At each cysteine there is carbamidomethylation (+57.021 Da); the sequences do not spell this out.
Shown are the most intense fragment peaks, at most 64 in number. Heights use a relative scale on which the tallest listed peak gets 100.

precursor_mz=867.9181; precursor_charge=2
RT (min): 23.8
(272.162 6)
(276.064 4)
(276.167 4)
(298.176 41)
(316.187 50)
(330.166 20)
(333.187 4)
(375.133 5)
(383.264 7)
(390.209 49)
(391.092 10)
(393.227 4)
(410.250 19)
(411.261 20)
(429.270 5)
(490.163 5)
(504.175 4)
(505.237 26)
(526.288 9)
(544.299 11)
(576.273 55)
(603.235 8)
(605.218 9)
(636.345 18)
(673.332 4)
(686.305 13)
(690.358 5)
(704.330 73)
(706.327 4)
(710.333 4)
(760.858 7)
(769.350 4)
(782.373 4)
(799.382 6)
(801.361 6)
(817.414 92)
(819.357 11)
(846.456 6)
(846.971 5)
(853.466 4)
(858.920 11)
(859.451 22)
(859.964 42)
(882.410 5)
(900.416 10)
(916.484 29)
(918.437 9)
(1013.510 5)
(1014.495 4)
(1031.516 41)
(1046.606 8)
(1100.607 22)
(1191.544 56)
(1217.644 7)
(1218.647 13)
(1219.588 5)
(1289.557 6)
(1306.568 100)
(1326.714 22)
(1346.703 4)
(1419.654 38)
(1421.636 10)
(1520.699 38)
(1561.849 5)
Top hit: TLTLDCDVLQADGGTR (confidence 98%)
Modified residues: only the fixed ones
Precursor error: -2.2 ppm
Explained intensity: 74%
Bond coverage: 13 of 15
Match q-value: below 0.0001
Species: Myxococcus xanthus
Measured neutral mass: 1733.822 Da
Peak identities:
- 276.167: y2
- 333.187: y3
- 390.209: y4
- 505.237: y5
- 576.273: y6
- 817.414: y8
- 916.484: y9
- 1191.544: y11
- 1306.568: y12
- 1419.654: y13
- 710.333: y13^2
- 1520.699: y14
- 760.858: y14^2
- 316.187: b3
- 429.270: b4
- 544.299: b5
- 704.330: b6
- 819.357: b7
- 1031.516: b9
- 1014.495: y10-17
- 1289.557: y12-17
- 298.176: b3-18
- 411.261: b4-18
- 526.288: b5-18
- 900.416: b8-18
- 1013.510: b9-18
- 858.920: precursor-18^2
- 276.064: int DC
- 330.166: int TLD
- 375.133: int CDV
- 391.092: int DCD
- 490.163: int DCDV
- 504.175: int LDCD

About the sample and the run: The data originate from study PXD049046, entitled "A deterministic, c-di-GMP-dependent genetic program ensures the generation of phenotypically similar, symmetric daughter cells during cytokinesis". Sample source (organism): Myxococcus xanthus. Cells with biotin 100 µM and cephalexin 35 µg/ml for 4 h; RIPA lysis, streptavidin bead enrichment, on-bead trypsin digest, C18 desalting; nanoLC C18 40 min gradient, Orbitrap Exploris 480, data-dependent acquisition. Sample conditions: material: cells; treatment: biotin 100 µM and cephalexin 35 µg/ml; time: 4 h; medium: 1% CTT liquid medium; extract: streptavidin enrichment of biotinylated proteins, on-bead tryptic digest. Cleavage enzyme: trypsin. Instrument used: Orbitrap Exploris 480. Fragmentation used: HCD.